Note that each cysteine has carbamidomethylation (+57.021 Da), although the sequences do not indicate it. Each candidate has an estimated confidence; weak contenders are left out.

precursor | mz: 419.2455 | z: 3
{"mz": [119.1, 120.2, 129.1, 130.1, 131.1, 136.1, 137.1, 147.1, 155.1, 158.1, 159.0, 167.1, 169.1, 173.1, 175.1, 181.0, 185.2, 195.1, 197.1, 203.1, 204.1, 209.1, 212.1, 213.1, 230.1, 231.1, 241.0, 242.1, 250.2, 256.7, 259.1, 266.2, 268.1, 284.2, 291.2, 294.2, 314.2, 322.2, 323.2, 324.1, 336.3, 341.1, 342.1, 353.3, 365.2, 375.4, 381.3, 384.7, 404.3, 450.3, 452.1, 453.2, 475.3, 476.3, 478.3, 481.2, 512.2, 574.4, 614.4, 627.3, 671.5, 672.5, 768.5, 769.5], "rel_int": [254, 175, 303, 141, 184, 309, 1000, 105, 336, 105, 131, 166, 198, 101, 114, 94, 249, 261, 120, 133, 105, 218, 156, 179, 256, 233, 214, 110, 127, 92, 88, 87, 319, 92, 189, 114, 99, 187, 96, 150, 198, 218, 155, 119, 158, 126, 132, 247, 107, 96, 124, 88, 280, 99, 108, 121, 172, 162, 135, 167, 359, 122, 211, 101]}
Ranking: {"EETQPPVALK[Label:13C(6)15N(2)]K[Label:13C(6)15N(2)]": "99%"}
Precursor error: -0.6 ppm | Matched intensity: 33% | Source protein: SERPINE1 mRNA-binding protein 1 (SERBP1, Q8NC51) | Residues: 93-103 | Protein's organism: Homo sapiens | Stretches of unproven order: T3-Q4
Interpreted peaks:
* 155.1 = y1
* 291.2 = y2
* 404.3 = y3
* 475.3 = y4
* 574.4 = y5
* 671.5 = y6
* 336.3 = y6(2+)
* 768.5 = y7
* 384.7 = y7(2+)
* 259.1 = b2
* 137.1 = y1-H2O
* 241.0 = b2-H2O
* 476.3 = y4+i
* 672.5 = y6+i
* 769.5 = y7+i

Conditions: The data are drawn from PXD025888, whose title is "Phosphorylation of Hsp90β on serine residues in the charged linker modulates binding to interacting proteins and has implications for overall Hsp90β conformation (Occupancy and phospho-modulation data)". The sample under study is from Homo sapiens. Instrument for these spectra: Orbitrap Fusion. Fragments were measured at unit resolution, so match them within 0.5 m/z.